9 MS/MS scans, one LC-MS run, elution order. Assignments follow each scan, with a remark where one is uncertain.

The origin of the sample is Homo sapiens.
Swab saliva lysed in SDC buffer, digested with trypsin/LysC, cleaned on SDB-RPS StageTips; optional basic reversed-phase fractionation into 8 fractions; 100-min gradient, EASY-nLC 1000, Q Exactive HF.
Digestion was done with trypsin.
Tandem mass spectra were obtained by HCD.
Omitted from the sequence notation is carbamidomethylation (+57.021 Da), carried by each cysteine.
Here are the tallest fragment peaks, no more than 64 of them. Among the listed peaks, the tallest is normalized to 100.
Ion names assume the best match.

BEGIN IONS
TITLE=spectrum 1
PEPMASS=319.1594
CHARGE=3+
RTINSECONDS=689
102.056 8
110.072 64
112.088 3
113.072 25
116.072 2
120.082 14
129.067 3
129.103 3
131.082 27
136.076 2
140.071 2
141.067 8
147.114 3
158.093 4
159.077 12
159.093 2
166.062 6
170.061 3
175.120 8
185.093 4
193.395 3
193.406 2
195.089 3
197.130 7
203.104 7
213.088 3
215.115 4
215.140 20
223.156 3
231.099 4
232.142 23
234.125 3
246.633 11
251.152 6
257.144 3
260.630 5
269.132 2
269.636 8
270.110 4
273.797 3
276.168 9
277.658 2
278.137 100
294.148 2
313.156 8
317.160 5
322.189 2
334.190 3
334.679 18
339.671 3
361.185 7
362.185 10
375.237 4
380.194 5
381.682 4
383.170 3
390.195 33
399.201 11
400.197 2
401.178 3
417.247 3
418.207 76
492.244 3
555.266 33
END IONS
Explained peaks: 175.120: y_1, 232.142: y_2, 361.185: y_3, 418.207: y_4, 555.266: y_5, 278.137: y_5^2, 334.679: y_6^2, 399.201: y_7^2, 159.077: b_2, 269.636: b_5^2, 158.093: y_1-NH3, 215.115: y_2-NH3, 400.197: y_4-H2O, 401.178: y_4-NH3, 390.195: y_7-H2O^2, 141.067: b_2-H2O, 270.110: b_3-H2O, 260.630: b_5-H2O^2, 131.082: a_2, 313.156: precursor-H2O^3, 195.089: int. HG, 203.104: int. TE-CO, 213.088: int. TE-H2O, 223.156: int. IH-CO, 231.099: int. TE, 251.152: int. IH, 362.185: int. EIH-H2O, 380.194: int. EIH, 102.056: imm(E), 110.072: imm(H), 112.088: imm(R-NH3)
Candidates:
* GTEIHGQ(+0.98)GR [very strong]
Modified residues: deamidation on Q7 | Precursor neutral mass: 954.456 Da | Order not fixed by the main ion series: G1-T2

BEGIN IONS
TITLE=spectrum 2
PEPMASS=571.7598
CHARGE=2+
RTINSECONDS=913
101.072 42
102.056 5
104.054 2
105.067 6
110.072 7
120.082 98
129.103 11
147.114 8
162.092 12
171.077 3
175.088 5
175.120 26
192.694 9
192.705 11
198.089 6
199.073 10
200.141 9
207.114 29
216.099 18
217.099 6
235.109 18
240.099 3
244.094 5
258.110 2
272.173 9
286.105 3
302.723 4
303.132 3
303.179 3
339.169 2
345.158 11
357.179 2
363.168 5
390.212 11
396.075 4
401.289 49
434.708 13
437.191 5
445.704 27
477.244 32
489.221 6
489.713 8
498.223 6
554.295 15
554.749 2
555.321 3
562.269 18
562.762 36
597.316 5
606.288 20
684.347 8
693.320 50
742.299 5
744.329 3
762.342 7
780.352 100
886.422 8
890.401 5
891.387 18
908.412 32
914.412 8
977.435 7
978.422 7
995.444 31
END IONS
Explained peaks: 175.120: y_1, 303.179: y_2, 390.212: y_3, 477.244: y_4, 606.288: y_5, 693.320: y_6, 780.352: y_7, 908.412: y_8, 995.444: y_9, 498.223: y_9^2, 235.109: b_2, 363.168: b_3, 762.342: y_7-H2O, 890.401: y_8-H2O, 891.387: y_8-NH3, 445.704: y_8-H2O^2, 977.435: y_9-H2O, 978.422: y_9-NH3, 489.221: y_9-H2O^2, 489.713: y_9-NH3^2, 217.099: b_2-H2O, 345.158: b_3-H2O, 207.114: a_2, 198.089: int. SQ-H2O, 216.099: int. SQ, 303.132: int. SQS, 101.072: imm(Q), 120.082: imm(F)
Candidates:
* FSQSSQ(+0.98)SSQR [very strong]
Modified residues: deamidation on Q6 | Precursor neutral mass: 1141.505 Da | Order not fixed by the main ion series: none

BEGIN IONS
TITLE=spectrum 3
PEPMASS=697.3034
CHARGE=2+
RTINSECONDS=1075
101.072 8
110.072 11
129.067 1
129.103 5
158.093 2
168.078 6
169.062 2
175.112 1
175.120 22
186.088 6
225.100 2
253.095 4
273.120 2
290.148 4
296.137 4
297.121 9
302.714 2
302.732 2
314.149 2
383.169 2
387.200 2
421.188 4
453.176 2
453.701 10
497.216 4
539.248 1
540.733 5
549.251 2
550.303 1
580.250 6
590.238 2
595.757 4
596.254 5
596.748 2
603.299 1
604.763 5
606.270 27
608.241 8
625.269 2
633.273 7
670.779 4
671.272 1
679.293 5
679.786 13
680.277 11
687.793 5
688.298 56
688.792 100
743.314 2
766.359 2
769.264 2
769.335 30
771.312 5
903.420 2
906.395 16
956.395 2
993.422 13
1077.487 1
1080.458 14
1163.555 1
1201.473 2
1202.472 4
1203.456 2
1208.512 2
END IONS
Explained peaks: 175.120: y_1, 290.148: y_2, 421.188: y_3, 549.251: y_4, 606.270: y_5, 769.335: y_6, 906.395: y_7, 453.701: y_7^2, 993.422: y_8, 497.216: y_8^2, 1080.458: y_9, 540.733: y_9^2, 1208.512: y_10, 604.763: y_10^2, 633.273: y_11^2, 186.088: b_2, 314.149: b_3, 625.269: b_6, 273.120: y_2-NH3, 595.757: y_10-H2O^2, 596.254: y_10-NH3^2, 168.078: b_2-H2O, 169.062: b_2-NH3, 296.137: b_3-H2O, 297.121: b_3-NH3, 383.169: b_4-H2O, 608.241: b_6-NH3, 771.312: b_7-NH3, 956.395: b_9-NH3, 1201.473: b_11-H2O, 101.072: a_1, 158.093: a_2, 688.298: precursor-H2O^2, 688.792: precursor-NH3^2, 225.100: int. SH, 110.072: imm(H)
Candidates:
* QGQSSHYGQMDR [very strong]
Modified residues: none | Precursor neutral mass: 1392.592 Da | Order not fixed by the main ion series: none

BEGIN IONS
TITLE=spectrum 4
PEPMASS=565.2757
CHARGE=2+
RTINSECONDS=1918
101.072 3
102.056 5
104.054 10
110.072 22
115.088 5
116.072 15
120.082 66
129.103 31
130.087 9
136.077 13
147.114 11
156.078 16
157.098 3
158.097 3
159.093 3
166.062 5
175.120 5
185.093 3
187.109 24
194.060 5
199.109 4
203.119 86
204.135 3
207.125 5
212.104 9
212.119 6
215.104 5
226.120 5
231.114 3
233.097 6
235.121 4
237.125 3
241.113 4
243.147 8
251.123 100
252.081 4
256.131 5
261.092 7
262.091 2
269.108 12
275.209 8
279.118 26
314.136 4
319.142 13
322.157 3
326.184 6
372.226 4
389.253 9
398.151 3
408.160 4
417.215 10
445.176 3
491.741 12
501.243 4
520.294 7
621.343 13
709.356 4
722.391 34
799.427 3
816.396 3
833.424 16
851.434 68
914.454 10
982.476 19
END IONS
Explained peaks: 147.114: y_1, 275.209: y_2, 389.253: y_3, 520.294: y_4, 621.343: y_5, 722.391: y_6, 851.434: y_7, 982.476: y_8, 491.741: y_8^2, 279.118: b_2, 408.160: b_3, 129.103: y_1-H2O, 130.087: y_1-NH3, 372.226: y_3-NH3, 833.424: y_7-H2O, 417.215: y_7-H2O^2, 251.123: a_2, 233.097: int. TM, 243.147: int. NK, 261.092: int. ME, 102.056: imm(E), 104.054: imm(M), 120.082: imm(F)
Candidates:
* FMETTMNKK [very strong]
Modified residues: none | Precursor neutral mass: 1128.537 Da | Order not fixed by the main ion series: none

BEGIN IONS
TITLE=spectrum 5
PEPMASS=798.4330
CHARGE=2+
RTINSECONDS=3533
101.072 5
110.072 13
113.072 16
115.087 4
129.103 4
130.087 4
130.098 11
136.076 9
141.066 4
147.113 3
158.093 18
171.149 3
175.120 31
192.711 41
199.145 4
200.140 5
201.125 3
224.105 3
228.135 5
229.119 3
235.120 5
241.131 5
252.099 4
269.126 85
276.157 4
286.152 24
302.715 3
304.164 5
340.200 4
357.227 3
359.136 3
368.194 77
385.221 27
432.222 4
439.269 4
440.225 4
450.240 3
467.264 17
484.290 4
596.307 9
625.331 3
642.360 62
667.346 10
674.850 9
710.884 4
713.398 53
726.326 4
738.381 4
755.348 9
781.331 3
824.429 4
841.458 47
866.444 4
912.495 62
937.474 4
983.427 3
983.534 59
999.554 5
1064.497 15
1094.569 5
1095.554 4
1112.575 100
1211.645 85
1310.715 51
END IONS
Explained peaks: 175.120: y_1, 304.164: y_2, 432.222: y_3, 642.360: y_5, 713.398: y_6, 841.458: y_7, 912.495: y_8, 983.534: y_9, 1112.575: y_10, 1211.645: y_11, 1310.715: y_12, 286.152: b_2, 385.221: b_3, 484.290: b_4, 158.093: y_1-NH3, 625.331: y_5-NH3, 824.429: y_7-NH3, 1094.569: y_10-H2O, 1095.554: y_10-NH3, 710.884: y_13-H2O^2, 269.126: b_2-NH3, 368.194: b_3-NH3, 467.264: b_4-NH3, 596.307: b_5-NH3, 667.346: b_6-NH3, 738.381: b_7-NH3, 866.444: b_8-NH3, 937.474: b_9-NH3, 130.098: a_1, 357.227: a_3, 171.149: int. VV-CO, 199.145: int. VV, 200.140: int. QV-CO, 201.125: int. VE-CO, 228.135: int. QV, 229.119: int. VE, 101.072: imm(Q)
Candidates:
* R(+0.98)QVVEAAQAPIQER [very strong]
Modified residues: citrullination on R1 | Precursor neutral mass: 1594.851 Da | Order not fixed by the main ion series: R1-Q2, P10-I11

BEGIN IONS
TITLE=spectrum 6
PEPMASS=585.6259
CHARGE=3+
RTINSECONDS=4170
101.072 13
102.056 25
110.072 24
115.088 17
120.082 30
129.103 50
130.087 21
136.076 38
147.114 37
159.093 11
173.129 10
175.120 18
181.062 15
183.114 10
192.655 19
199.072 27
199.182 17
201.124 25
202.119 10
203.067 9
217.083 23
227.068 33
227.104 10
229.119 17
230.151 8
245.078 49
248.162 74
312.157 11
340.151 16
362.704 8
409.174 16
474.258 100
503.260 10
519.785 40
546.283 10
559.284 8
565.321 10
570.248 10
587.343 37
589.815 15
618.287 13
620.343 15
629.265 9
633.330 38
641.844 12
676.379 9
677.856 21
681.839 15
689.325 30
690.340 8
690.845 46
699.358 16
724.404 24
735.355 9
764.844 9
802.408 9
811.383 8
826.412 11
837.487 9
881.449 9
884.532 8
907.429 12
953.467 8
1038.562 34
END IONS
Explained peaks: 147.114: y_1, 248.162: y_2, 474.258: y_4, 587.343: y_5, 724.404: y_6, 362.704: y_6^2, 837.487: y_7, 1038.562: y_9, 519.785: y_9^2, 641.844: y_11^2, 699.358: y_12^2, 245.078: b_2, 129.103: y_1-H2O, 130.087: y_1-NH3, 230.151: y_2-H2O, 229.119: y_4-NH3^2, 589.815: y_10-NH3^2, 633.330: y_11-NH3^2, 690.845: y_12-NH3^2, 227.068: b_2-H2O, 340.151: b_3-H2O, 102.056: a_1, 217.083: a_2, 203.067: int. DS, 227.104: int. PE, 110.072: imm(H)
Candidates:
* EDLDSR(+0.98)SNLHLPETK [weak]
* EDLDSRSN(+0.98)LHLPETK [weak]
Too few site-determining ions to place the modification firmly.
Precursor neutral mass: 1753.856 Da

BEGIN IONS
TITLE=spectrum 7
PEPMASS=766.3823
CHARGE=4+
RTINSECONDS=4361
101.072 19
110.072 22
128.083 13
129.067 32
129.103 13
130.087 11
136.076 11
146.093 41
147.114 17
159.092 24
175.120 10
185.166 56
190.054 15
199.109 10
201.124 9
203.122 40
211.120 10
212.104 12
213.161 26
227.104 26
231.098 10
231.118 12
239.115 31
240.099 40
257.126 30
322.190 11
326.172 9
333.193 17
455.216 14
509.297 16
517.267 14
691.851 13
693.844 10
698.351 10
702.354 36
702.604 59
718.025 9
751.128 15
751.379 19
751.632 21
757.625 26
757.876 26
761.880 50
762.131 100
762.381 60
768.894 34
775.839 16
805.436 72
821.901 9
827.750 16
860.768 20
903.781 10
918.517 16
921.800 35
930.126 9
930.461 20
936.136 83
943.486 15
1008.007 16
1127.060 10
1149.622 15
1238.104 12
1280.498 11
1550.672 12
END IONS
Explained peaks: 147.114: y_1, 333.193: y_2, 943.486: y_16^2, 1008.007: y_17^2, 718.025: y_18^3, 1127.060: y_19^2, 827.750: y_21^3, 860.768: y_22^3, 903.781: y_23^3, 936.136: y_24^3, 702.354: y_24^4, 257.126: b_2, 129.103: y_1-H2O, 130.087: y_1-NH3, 239.115: b_2-H2O, 240.099: b_2-NH3, 751.379: b_13-H2O^2, 101.072: a_1, 761.880: precursor-H2O^4, 762.131: precursor-NH3^4, 326.172: int. PEV, 455.216: int. PEVE, 110.072: imm(H), 159.092: imm(W), 702.604: y_24^4 13C, 762.381: precursor-NH3^4 13C
Candidates:
* QQPEVEVTHETLQRNRPDSGVEEAWK [strong]
Modified residues: none | Precursor neutral mass: 3061.500 Da | Order not fixed by the main ion series: E6-V7, T11-A24

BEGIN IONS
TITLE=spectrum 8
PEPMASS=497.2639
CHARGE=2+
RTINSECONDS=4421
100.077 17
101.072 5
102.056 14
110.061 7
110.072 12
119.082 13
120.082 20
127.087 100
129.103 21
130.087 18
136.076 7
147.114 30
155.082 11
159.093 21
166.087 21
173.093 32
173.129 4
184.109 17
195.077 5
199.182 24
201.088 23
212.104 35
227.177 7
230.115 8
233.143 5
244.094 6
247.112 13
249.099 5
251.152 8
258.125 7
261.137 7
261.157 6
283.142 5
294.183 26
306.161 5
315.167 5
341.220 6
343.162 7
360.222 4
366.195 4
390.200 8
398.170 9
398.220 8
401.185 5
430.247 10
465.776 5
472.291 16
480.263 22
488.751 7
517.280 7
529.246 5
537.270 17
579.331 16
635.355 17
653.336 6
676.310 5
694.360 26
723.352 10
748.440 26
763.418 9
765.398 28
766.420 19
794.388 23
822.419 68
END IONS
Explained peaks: 147.114: y_1, 294.183: y_2, 480.263: y_3, 579.331: y_4, 694.360: y_5, 765.398: y_6, 822.419: y_7, 129.103: y_1-H2O, 130.087: y_1-NH3, 212.104: b_2-NH3, 283.142: b_3-NH3, 398.170: b_4-NH3, 488.751: precursor-NH3^2, 244.094: int. GAD, 343.162: int. GADV, 401.185: int. DVW, 120.082: imm(F), 159.093: imm(W)
Candidates:
* (+43.01)-KGADVWFK [very strong]
Modified residues: carbamylation on the N-terminus | Precursor neutral mass: 992.513 Da | Order not fixed by the main ion series: none

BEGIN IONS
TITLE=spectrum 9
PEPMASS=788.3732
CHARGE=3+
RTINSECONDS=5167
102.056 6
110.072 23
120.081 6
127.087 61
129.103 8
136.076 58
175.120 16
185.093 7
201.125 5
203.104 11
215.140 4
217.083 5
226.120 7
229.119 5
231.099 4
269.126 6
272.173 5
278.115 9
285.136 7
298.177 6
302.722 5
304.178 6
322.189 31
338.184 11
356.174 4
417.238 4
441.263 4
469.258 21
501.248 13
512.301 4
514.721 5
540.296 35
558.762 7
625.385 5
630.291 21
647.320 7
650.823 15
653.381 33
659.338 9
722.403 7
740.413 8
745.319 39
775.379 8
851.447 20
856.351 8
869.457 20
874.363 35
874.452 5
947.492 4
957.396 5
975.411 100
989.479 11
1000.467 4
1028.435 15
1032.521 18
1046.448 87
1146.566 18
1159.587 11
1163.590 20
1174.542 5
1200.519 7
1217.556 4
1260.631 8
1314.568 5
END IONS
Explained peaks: 175.120: y_1, 338.184: y_2, 501.248: y_3, 630.291: y_4, 745.319: y_5, 874.363: y_6, 975.411: y_7, 1046.448: y_8, 1217.556: y_9, 322.189: b_3, 469.258: b_4, 540.296: b_5, 653.381: b_6, 740.413: b_7, 869.457: b_8, 1032.521: b_9, 1146.566: b_10, 659.338: b_11^2, 856.351: y_6-H2O, 957.396: y_7-H2O, 1028.435: y_8-H2O, 514.721: y_8-H2O^2, 1200.519: y_9-NH3, 1314.568: y_10-NH3, 304.178: b_3-H2O, 722.403: b_7-H2O, 851.447: b_8-H2O, 650.823: b_11-NH3^2, 441.263: a_4, 512.301: a_5, 625.385: a_6, 201.125: int. IS, 217.083: int. SE, 231.099: int. TE, 278.115: int. YN, 285.136: int. HF, 356.174: int. HFA, 102.056: imm(E), 110.072: imm(H), 120.081: imm(F), 136.076: imm(Y)
Candidates:
* ALHFAISEYNK(+43.01)ATEDEYYR [very strong]
Modified residues: carbamylation on K11 | Precursor neutral mass: 2362.098 Da | Order not fixed by the main ion series: A1-H3
Probably co-isolated: TTLTGLDVQDM(+15.99)LPR/2 at m/z 788.41, with 203.104: b_2, 272.173: y_2, 417.238: b_4, 647.320: y_5, 775.379: y_6, 874.452: y_7, 989.479: y_8, 1159.587: y_10, 1260.631: y_11